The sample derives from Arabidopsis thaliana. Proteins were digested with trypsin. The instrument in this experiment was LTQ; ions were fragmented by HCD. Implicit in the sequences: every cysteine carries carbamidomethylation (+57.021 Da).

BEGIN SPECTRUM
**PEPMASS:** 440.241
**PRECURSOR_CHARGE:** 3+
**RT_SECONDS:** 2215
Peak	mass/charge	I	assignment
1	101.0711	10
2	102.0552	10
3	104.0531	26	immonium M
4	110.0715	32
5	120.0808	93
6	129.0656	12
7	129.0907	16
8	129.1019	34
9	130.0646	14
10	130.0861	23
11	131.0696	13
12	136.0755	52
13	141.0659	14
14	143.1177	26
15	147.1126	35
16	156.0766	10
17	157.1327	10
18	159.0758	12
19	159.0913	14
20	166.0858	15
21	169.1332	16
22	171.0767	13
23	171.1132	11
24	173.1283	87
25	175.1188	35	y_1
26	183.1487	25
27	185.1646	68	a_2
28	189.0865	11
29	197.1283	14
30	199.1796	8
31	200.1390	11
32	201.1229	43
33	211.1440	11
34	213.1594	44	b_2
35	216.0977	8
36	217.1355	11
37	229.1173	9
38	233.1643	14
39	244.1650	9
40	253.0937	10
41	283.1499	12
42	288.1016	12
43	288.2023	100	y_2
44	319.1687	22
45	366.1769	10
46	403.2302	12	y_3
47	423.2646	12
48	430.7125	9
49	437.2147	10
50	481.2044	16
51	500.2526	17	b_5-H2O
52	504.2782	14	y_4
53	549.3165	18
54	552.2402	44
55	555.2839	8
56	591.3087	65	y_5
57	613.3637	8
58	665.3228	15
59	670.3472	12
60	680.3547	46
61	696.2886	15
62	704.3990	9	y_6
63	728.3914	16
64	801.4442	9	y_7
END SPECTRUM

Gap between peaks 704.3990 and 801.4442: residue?
They sit 97.0452 apart, and that matches proline (P) (residue mass 97.0528).

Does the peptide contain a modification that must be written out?
No reportable modification.

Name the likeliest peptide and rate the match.
VIMSSPLSTDLR (prob. 0.99)

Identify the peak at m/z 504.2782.
The peak at m/z 504.2782 comes from y_4, that is, the last 4 residues (TDLR), charge 1+.

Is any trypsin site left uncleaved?
None were missed.

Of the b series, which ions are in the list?
b2.

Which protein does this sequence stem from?
Large ribosomal subunit protein uL24z (RPL26A, P51414), residues 28 to 39.